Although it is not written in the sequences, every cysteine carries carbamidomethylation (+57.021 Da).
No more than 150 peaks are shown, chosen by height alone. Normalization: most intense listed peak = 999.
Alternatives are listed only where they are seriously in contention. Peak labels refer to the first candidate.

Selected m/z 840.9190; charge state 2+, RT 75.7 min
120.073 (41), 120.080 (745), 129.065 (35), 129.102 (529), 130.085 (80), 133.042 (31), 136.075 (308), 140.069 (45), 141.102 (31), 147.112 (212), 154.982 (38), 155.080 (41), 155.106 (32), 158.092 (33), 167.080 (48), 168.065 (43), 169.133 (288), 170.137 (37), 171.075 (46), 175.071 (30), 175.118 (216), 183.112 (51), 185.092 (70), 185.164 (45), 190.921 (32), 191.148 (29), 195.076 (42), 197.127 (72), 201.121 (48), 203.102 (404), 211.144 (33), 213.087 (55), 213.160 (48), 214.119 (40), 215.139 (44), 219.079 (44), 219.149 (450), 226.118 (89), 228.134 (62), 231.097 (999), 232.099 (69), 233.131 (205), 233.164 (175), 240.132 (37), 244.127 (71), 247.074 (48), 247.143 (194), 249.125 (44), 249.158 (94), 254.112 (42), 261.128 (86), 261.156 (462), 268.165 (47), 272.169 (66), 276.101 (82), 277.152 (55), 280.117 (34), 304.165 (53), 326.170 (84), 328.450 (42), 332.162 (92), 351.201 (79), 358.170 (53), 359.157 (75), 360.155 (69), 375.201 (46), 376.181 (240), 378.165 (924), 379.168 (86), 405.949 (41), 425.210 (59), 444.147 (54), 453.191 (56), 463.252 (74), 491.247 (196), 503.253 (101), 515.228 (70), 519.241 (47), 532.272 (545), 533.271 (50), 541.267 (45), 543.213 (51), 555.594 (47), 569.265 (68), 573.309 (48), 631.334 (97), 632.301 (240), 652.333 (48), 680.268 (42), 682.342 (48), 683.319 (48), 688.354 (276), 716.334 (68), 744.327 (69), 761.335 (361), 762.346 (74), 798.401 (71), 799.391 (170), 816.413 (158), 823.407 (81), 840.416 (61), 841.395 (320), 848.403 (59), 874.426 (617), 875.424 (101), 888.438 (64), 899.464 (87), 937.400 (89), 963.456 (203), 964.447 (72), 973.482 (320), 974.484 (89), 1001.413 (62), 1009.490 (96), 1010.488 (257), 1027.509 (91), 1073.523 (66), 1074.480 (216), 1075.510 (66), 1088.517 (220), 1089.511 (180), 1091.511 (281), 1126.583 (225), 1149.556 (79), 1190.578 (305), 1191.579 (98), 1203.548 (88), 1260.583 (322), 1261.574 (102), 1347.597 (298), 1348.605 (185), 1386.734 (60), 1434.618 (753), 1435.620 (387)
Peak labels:
mz,ion
120.080,imm(F)
129.102,y1-H2O
130.085,y1-NH3
147.112,y1
185.164,internal LV-CO
203.102,a2
213.087,b2-H2O
213.160,internal LV
214.119,internal GVG
228.134,internal VQ
231.097,b2
232.099,b2 isotope
244.127,y2-NH3
261.156,y2
276.101,internal QM(ox)
358.170,y3-H2O
359.157,y3-NH3
360.155,b3-H2O
376.181,y3
378.165,b3
379.168,b3 isotope
463.252,a4
491.247,b4
532.272,y5
533.271,y5 isotope
631.334,y6
652.333,y12^2
688.354,y7
798.401,y8-H2O
799.391,y8-NH3
816.413,y8
963.456,y9
1027.509,y10-CH4SO
1074.480,y10-NH3
1091.511,y10
1126.583,y11-CH4SO
1149.556,b10
1190.578,y11
1191.579,y11 isotope
1386.734,y13-CH4SO
Matches: {"TEFLVQM(ox)QGVGVDNK": "very strong, 99%"}
Calculated monoisotopic mass: 1679.8189 Da | Matched intensity: 45% | Backbone bonds with an ion: 12 of 14 | Protein match: Protein BUD31 homolog (MEDL_59786, A0A8S3UZL6) | Protein positions: 253-267 | Observed mass: 1679.823 Da | Residues whose order the peaks leave open: T1-E2, G11-V12

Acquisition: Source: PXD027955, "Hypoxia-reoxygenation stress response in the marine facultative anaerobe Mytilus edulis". The sample is from Mytilus edulis. Sample details: material: digestive gland mitochondria; extract: phosphoprotein enrichment; treatment: normoxic control. The peptides come from proteins digested with trypsin. Acquired on Q Exactive.